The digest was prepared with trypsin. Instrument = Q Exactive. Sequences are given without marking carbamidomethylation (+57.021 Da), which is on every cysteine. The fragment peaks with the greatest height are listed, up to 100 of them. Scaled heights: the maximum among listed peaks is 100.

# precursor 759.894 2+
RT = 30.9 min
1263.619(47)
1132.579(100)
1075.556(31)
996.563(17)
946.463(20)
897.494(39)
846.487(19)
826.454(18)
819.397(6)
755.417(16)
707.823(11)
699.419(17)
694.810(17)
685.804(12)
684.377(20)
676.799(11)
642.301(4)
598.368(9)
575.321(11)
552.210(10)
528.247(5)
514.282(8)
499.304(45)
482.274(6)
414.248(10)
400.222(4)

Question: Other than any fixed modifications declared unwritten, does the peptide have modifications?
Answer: Modifications to report: none.

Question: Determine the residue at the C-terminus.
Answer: Arginine [R].

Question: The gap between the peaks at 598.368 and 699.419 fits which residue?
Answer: The gap is 101.051, which matches threonine (T), residue mass 101.048.

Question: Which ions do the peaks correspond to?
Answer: y4-NH3 (482.27) | y4 (499.30) | y5 (598.37) | y6 (699.42) | y7 (846.49) | y10 (1075.56) | y11 (1132.58) | y12 (1263.62)

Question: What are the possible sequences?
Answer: AAIMGGGDFTVPVQR
Confidence: 0.99
Other possibilities: none found

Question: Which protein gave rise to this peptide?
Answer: (thale cress) hypothetical protein (AT9943_LOCUS17149, A0A7G2F241), residues 867 to 881 (other genes whose proteins hold it: 8).

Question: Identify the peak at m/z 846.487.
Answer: It is y7 at m/z 846.487: the last 7 residues (FTVPVQR), charge 1+.

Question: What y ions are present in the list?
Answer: y4, y5, y6, y7, y10, y11 and y12.